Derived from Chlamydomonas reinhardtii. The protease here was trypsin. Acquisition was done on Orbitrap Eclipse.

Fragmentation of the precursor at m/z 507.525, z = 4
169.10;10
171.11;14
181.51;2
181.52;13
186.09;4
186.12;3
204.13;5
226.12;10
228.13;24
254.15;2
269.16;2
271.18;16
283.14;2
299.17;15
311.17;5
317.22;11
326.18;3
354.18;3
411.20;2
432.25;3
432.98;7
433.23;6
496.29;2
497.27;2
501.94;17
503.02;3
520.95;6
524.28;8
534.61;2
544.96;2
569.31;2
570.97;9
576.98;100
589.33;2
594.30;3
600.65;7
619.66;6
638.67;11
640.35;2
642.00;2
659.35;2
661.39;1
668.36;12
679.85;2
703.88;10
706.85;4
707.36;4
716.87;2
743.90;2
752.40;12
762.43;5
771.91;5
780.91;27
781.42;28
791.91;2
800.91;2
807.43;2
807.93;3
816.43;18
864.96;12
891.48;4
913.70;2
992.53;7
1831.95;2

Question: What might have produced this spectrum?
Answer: {"LGGAPAGPAGTGKTETTKDLGK": "confident, 99%"}

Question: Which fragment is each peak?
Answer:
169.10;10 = AP internal
171.11;14 = b2
181.51;2 = none
181.52;13 = none
186.09;4 = GGA internal
186.12;3 = y2-H2O
204.13;5 = y2
226.12;10 = GAP internal
228.13;24 = b3
254.15;2 = none
269.16;2 = none
271.18;16 = a4
283.14;2 = GGAP internal
299.17;15 = b4
311.17;5 = none
317.22;11 = y3
326.18;3 = none
354.18;3 = none
411.20;2 = none
432.25;3 = y4
432.98;7 = none
433.23;6 = none
496.29;2 = a7
497.27;2 = none
501.94;17 = y15^3
503.02;3 = prec-H2O^4
520.95;6 = y16^3
524.28;8 = b7
534.61;2 = none
544.96;2 = none
569.31;2 = none
570.97;9 = none
576.98;100 = y18^3
589.33;2 = y11^2
594.30;3 = none
600.65;7 = y19^3
619.66;6 = y20^3
638.67;11 = y21^3
640.35;2 = none
642.00;2 = none
659.35;2 = y13-H2O^2
661.39;1 = y6
668.36;12 = y13^2
679.85;2 = none
703.88;10 = y14^2
706.85;4 = none
707.36;4 = none
716.87;2 = none
743.90;2 = none
752.40;12 = y15^2
762.43;5 = y7
771.91;5 = y16-H2O^2
780.91;27 = y16^2
781.42;28 = y16^2 iso1
791.91;2 = none
800.91;2 = none
807.43;2 = y17-H2O^2
807.93;3 = y17-H2O^2 iso1
816.43;18 = y17^2
864.96;12 = y18^2
891.48;4 = y8
913.70;2 = none
992.53;7 = y9
1831.95;2 = none

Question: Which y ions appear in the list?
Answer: y2, y3, y4, y6, y7, y8, y9, y11, y13, y14, y15, y16, y17, y18, y19, y20 and y21.

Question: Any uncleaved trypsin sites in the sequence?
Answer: Number missed: 2, directly after K13 and K18.

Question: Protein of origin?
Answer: AAA+ ATPase domain-containing protein (CHLRE_14g627576v5, A0A2K3CYE9), residues 1507 to 1528; it is shared, with other genes numbering 1.